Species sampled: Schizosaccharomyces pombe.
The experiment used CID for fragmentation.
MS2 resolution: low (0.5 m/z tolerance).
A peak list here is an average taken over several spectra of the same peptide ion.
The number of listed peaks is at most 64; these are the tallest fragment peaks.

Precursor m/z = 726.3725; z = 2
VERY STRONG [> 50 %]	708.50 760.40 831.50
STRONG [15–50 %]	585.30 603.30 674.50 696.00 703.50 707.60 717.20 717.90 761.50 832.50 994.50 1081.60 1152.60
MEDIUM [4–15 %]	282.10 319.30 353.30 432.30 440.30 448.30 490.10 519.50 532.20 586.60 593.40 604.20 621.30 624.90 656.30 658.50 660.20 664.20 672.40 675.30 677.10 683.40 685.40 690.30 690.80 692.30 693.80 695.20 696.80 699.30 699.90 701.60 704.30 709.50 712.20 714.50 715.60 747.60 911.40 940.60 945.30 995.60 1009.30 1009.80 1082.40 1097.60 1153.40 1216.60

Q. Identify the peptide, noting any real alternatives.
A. EGIASYAGPSSLTAK
How sure: confident, 99%

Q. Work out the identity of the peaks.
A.
y8+	760.40
y9+	831.50
y7+	703.50
y10+	994.50
parent-H2O++	717.20
y11+	1081.60
y12+	1152.60
y8+ 13C	761.50
b6-H2O+	603.30
y9+ 13C	832.50
y10+ 13C	995.60
b7+	692.30
y11+ 13C	1082.40
b6+	621.30
b4-H2O+	353.30
y12+ 13C	1153.40
b6-H2O+ 13C	604.20
y3+	319.30
b5-H2O+	440.30
b3-H2O+	282.10
y7-H2O+	685.40
b13-H2O+	1216.60
y4+	432.30
a6+	593.40